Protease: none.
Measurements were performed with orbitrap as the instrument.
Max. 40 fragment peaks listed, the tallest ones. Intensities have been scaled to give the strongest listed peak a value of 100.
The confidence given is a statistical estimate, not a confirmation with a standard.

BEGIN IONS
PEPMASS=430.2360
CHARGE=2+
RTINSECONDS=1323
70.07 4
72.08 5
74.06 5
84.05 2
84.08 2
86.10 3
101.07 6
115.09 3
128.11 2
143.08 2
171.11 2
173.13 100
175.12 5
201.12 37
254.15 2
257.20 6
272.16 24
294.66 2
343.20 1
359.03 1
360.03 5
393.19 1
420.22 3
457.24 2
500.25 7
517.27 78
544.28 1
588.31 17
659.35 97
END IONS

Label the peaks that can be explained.
173.13: a2; 659.35: y7; 517.27: y5; 201.12: b2; 272.16: b3; 588.31: y6; 500.25: y5-NH3; 72.08: imm(V); 175.12: y1; 74.06: a1; 70.07: imm(P); 115.09: AA-CO internal; 420.22: y4; 254.15: b3-H2O; 143.08: AA internal; 294.66: y6++; 171.11: VA internal; 343.20: b4

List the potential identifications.
TVAAPGSTR
Confidence: 99%